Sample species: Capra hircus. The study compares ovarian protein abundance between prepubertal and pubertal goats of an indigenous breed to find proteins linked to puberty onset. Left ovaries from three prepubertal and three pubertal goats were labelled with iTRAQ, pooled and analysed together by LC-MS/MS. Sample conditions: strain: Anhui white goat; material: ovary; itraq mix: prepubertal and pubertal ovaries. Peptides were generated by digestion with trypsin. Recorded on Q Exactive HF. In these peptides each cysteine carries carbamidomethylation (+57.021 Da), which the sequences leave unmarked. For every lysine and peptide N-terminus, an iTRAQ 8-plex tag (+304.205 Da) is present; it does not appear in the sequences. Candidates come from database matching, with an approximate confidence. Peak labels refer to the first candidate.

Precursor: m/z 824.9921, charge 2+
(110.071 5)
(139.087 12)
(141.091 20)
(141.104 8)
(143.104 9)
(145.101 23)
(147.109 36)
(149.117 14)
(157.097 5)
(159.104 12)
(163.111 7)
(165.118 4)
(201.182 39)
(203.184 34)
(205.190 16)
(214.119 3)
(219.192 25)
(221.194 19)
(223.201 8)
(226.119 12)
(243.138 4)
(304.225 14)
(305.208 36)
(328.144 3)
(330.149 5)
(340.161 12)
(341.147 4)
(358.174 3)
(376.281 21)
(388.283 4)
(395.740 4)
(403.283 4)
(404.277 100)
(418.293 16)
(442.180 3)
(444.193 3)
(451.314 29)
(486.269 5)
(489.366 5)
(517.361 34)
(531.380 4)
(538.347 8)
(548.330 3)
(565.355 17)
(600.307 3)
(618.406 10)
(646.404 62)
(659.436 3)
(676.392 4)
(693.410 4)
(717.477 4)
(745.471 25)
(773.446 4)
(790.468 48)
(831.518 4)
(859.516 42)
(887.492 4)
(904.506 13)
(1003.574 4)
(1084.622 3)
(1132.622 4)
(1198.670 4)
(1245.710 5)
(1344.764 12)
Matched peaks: y1 +K = 451.31, y2 +N = 565.36, y3 +Q = 693.41, y4 +P = 790.47, y4^2+ = 395.74, y5 +N = 904.51, y6 +V = 1003.57, y7 +E = 1132.62, y8 +L = 1245.71, b1 +V = 404.28, b2 +L = 517.36, b3 +E = 646.40, b4 +V = 745.47, b5 +N = 859.52, b7 +PQ = 1084.62, b8 +N = 1198.67, y2-NH3 = 548.33, y3-NH3 = 676.39, y4-NH3 = 773.45, y5-NH3 = 887.49, a1 = 376.28, a2 = 489.37, a3 = 618.41, a4 = 717.48, a5 = 831.52, internal VN = 214.12, internal PQ = 226.12, internal NPQ = 340.16, tag ion = 305.21
Top hit: VLEVNPQNK - 99%
Mods: only the fixed ones | Chemical formula: C59[13C]14H125N19[15N]2O21 | Explained intensity: 57% | Bonds covered: 8 of 8